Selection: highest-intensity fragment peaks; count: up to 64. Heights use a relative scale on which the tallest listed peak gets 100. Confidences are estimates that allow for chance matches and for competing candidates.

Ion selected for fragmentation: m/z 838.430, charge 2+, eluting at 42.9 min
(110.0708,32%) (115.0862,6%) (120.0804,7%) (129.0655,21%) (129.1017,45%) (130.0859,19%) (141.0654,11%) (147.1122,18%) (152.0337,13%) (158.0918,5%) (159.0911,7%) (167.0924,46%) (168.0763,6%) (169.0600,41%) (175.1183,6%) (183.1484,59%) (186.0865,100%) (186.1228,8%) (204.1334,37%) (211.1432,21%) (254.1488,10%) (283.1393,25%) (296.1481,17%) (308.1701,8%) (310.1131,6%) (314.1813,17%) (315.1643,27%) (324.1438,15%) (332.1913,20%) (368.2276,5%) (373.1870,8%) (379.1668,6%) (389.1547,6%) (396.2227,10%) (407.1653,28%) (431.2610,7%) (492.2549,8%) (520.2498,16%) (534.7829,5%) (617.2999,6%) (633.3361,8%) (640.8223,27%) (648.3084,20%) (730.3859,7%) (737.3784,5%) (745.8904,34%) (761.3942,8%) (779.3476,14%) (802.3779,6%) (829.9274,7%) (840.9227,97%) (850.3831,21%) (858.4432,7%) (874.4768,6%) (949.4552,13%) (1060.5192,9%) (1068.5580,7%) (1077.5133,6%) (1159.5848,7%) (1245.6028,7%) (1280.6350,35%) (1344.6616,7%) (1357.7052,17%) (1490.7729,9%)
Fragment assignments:
- 147.1122: y1 +K
- 204.1334: y2 +G
- 332.1913: y3 +Q
- 431.2610: y4 +V
- 633.3361: y6 +MA
- 761.3942: y7 +Q
- 874.4768: y8 +L
- 1068.5580: y9 +H[+57.0215]
- 534.7829: y9++
- 1280.6350: y11 +PD
- 640.8223: y11++
- 1490.7729: y13 +PL
- 745.8904: y13++
- 186.0865: b2 +GQ
- 283.1393: b3 +P
- 396.2227: b4 +L
- 802.3779: b7 +PDH[+57.0215]
- 1245.6028: b11
- 1344.6616: b12 +V
- 129.1017: y1-H2O
- 130.0859: y1-NH3
- 186.1228: y2-H2O
- 314.1813: y3-H2O
- 315.1643: y3-NH3
- 737.3784: y13-NH3++
- 168.0763: b2-H2O
- 169.0600: b2-NH3
- 158.0918: a2
- 368.2276: a4
- 183.1484: internal-PL-CO
- 211.1432: internal-PL
- 308.1701: internal-H[+57.0215]L
- 310.1131: internal-DH[+57.0215]
- 373.1870: internal-LQM
- 407.1653: internal-PDH[+57.0215]
- 520.2498: internal-LPDH[+57.0215]
- 617.2999: internal-PLPDH[+57.0215]
- 648.3084: internal-PDH[+57.0215]LQ
- 730.3859: internal-PLPDH[+57.0215]L
- 779.3476: internal-PDH[+57.0215]LQM
- 110.0708: H immonium
Rank 1: GQPLPDH[+57.0215]LQMAVQGK
Confidence in the match: highly likely
Also possible: none found
Explained intensity: 68%; Cleavages seen: 11 of 14; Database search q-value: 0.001; Protein: SWI/SNF-related matrix-associated actin-dependent regulator of chromatin subfamily A member 4 (SMARCA4, P51532); Protein positions: 193-207; Neutral mass: 1674.845 Da

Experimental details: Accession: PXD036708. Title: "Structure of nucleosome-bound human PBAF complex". Organism(s): Homo sapiens. Sample details: strain: Expi293F; material: purified recombinant PBAF complex bound to acetylated nucleosome; treatment: DSS cross-linking with ADP-BeF3. The proteins were cleaved with trypsin. Instrument used: Q Exactive. Fragmentation used: HCD.